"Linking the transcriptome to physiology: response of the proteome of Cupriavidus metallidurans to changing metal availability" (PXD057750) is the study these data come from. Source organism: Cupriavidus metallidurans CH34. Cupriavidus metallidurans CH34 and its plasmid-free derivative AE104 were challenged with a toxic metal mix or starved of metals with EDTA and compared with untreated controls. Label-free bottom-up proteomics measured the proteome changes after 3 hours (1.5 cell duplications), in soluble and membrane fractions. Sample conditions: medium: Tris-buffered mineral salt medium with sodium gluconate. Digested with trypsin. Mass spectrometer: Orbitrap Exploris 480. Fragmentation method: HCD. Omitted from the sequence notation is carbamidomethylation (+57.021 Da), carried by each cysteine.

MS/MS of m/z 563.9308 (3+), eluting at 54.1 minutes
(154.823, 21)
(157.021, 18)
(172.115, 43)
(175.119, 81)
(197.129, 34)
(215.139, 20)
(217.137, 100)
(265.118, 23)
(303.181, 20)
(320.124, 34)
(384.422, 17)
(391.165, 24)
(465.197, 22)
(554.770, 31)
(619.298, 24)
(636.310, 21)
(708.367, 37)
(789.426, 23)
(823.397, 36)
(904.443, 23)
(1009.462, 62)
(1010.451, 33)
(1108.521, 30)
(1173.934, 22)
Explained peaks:
175.119 → y1
217.137 → a2
554.770 → y9^2
636.310 → y10^2
708.367 → y5
823.397 → y6
1009.462 → y8
1108.521 → y9
Peptide: MISSYVGEN(+0.98)KEFER [fairly high, 90%]
Formula: C73H112N18O26S
Precursor error: -0.6 ppm
Explained intensity: 50%
Organism: Cupriavidus metallidurans
Observed mass: 1688.771 Da